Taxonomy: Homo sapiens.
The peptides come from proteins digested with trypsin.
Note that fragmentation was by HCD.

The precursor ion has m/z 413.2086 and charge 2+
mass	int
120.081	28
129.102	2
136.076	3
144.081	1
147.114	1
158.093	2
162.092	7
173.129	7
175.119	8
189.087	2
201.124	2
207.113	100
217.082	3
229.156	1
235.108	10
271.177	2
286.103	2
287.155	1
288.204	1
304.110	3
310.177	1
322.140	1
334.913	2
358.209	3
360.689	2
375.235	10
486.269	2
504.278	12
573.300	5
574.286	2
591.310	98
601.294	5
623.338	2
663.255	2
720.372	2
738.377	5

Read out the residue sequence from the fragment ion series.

The neutral mass is 824.403 Da for the 2+ precursor at m/z 413.2086.

The y ions, taken from the C-terminus, build up from water plus a proton (19.018):
y1 175.119: +156.101 = R
y2 288.204: +113.085 = L/I
y3 375.235: +87.031 = S
y4 504.278: +129.043 = E
y5 591.310: +87.032 = S
y6 738.377: +147.067 = F
Spacing between the final y ion and MH+: 87.03 = S

Starting from a proton (1.007), the b series reads from the N-terminus:
b2 235.108: +234.101 = a gap that could be A + Y, or F + S, or H + P
b3 322.140: +87.032 = S

The assignment is SFSESLR, and calculation gives its mass as 824.403 Da. The steps do not tell L from I, so the letters chosen there are not shown by the ladders.

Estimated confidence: firm, 99%
Explained peaks:
m/z 120.08: imm(F)
m/z 158.09: y1-NH3
m/z 173.13: internal SL-CO
m/z 175.12: y1
m/z 189.09: internal SE-CO
m/z 201.12: internal SL
m/z 207.11: a2
m/z 217.08: internal SE
m/z 235.11: b2
m/z 271.18: y2-NH3
m/z 287.16: y5-H2O++
m/z 288.20: y2
m/z 322.14: b3
m/z 358.21: y3-NH3
m/z 360.69: y6-H2O++
m/z 375.24: y3
m/z 486.27: y4-H2O
m/z 504.28: y4
m/z 573.30: y5-H2O
m/z 574.29: y5-NH3
m/z 591.31: y5
m/z 720.37: y6-H2O
m/z 738.38: y6